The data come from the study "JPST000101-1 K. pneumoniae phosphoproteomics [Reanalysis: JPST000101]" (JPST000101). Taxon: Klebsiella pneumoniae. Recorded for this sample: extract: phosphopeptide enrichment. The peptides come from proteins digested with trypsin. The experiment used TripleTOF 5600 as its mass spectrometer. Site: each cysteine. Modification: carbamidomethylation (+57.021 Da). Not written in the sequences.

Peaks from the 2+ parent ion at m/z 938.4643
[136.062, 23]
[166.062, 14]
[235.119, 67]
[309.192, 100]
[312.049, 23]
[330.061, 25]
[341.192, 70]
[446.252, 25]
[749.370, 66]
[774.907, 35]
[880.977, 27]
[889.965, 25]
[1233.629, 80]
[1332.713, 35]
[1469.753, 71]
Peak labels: [(341.19, "y3+ +HGK"), (749.37, "y7+"), (1233.63, "y12+"), (1332.71, "y13+ +V"), (1469.75, "y14+ +H"), (774.91, "y15-H2O++"), (309.19, "b3-H3PO4+"), (446.25, "b4-H3PO4+"), (235.12, "int PH")]
Peptide call: T[Phospho]KPHVNVGTIGHVDHGK (confidence 0.90)
Molecular formula: C78H127N26O26P; Theoretical neutral mass: 1874.9152 Da; Share of listed intensity explained: 80%; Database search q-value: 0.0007; Protein: Elongation factor Tu (tufA, A6TEX7); Residues: 9-25; Protein's organism: Klebsiella pneumoniae; Precursor neutral mass: 1874.914 Da; Order not shown by the fragments: T1-P3, N6-I10, G11-D14, H15-K17